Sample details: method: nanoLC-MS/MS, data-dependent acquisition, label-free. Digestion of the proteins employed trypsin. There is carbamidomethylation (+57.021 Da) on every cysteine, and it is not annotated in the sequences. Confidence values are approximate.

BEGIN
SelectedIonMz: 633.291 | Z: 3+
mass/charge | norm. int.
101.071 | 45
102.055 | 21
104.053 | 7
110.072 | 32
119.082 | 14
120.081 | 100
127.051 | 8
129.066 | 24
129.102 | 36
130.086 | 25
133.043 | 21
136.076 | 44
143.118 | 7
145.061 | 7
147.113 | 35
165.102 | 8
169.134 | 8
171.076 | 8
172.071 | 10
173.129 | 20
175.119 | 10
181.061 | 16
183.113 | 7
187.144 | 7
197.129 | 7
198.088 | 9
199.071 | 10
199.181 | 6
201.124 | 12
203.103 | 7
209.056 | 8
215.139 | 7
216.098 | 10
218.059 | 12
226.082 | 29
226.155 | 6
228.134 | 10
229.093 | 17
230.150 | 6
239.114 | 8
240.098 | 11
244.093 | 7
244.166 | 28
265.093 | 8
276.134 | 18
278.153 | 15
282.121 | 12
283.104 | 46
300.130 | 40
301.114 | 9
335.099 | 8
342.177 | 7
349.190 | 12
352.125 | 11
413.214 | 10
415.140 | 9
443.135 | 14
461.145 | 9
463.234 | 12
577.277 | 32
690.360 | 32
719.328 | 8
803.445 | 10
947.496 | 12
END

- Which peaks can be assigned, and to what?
  * 101.071 = Imm-Q
* 102.055 = a1+
* 104.053 = Imm-M
* 120.081 = Imm-F
* 127.051 = internal SG-H2O
* 129.102 = y1-H2O+
* 130.086 = y1-NH3+
* 133.043 = Imm-C(cam)
* 145.061 = internal SG
* 147.113 = y1+
* 172.071 = internal NG
* 173.129 = internal SL-CO
* 183.113 = internal SL-H2O
* 201.124 = internal SL
* 216.098 = a2+
* 218.059 = internal GC
* 226.082 = b2-H2O+
* 228.134 = internal LN
* 229.093 = internal NN
* 244.093 = b2+
* 276.134 = internal FQ
* 278.153 = y2+
* 283.104 = b3-H2O+
* 300.130 = internal NNA
* 301.114 = b3+
* 342.177 = internal LNN
* 349.190 = y3+
* 413.214 = internal LNNA
* 443.135 = b4-H2O+
* 461.145 = b4+
* 463.234 = y4+
* 577.277 = y5+
* 690.360 = y6+
* 803.445 = y7+
* 947.496 = y9+

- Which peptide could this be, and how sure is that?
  {"ENGCFQQSGSLLNNAMK": 0.99}

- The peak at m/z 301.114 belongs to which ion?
  What appears at m/z 301.114 is b3+, namely the first 3 residues (ENG), charge 1+.